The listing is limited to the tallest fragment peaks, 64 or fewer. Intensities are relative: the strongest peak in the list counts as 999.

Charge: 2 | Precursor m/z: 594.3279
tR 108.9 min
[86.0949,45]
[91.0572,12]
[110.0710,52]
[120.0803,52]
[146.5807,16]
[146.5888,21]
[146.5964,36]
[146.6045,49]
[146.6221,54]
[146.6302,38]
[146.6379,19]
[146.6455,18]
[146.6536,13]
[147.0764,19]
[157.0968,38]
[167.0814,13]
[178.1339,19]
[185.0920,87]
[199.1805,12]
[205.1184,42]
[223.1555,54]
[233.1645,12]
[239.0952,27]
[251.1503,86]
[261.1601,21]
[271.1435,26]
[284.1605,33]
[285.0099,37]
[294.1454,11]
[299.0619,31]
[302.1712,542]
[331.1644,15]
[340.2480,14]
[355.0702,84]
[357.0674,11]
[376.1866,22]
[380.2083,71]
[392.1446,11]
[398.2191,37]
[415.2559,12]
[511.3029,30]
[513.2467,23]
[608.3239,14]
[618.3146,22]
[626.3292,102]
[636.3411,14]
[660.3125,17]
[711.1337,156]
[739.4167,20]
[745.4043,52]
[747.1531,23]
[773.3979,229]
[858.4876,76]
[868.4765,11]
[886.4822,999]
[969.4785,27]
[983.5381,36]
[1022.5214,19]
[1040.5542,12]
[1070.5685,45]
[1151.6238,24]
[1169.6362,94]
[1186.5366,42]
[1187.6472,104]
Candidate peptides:
1) HLFIDFLPSV [0.99]
Chemical formula: C59H86N12O14
Mass error: +2.2 ppm
Share of listed intensity explained: 73%
Bonds covered: 8 of 9
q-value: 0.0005
Protein: Mitochondrial dynamics protein MIEF1 (MIEF1, Q9NQG6)
Location: 307-316
Protein's organism: Homo sapiens
Measured neutral mass: 1186.641 Da
Order not shown by the fragments: H1-L2
Fragment ions: {"imm(L/I)": 86.0949, "imm(H)": 110.0710, "imm(F)": 120.0803, "internal PS-CO": 157.0968, "internal PS-H2O": 167.0814, "internal PS": 185.0920, "y2": 205.1184, "a2": 223.1555, "internal LF-CO": 233.1645, "b2": 251.1503, "internal LF": 261.1601, "y3-H2O": 284.1605, "y3": 302.1712, "internal FID": 376.1866, "b3-H2O": 380.2083, "b3": 398.2191, "y4": 415.2559, "b4": 511.3029, "b5-H2O": 608.3239, "b5": 626.3292, "a6": 745.4043, "b6": 773.3979, "a7": 858.4876, "b7-H2O": 868.4765, "b7": 886.4822, "b8": 983.5381, "b9": 1070.5685, "p": 1187.6472}

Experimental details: Taxon: Homo sapiens. Recorded for this sample: run type: fraction series; strain: SK-N-MC expressing HLA-A*02:01; material: cells; health: Ewing sarcoma; treatment: untreated; extract: HLA class I peptides (bb7.2 immunoprecipitation); fraction: 1. Protease digestion: not performed. Tandem mass spectra were obtained on Orbitrap Fusion.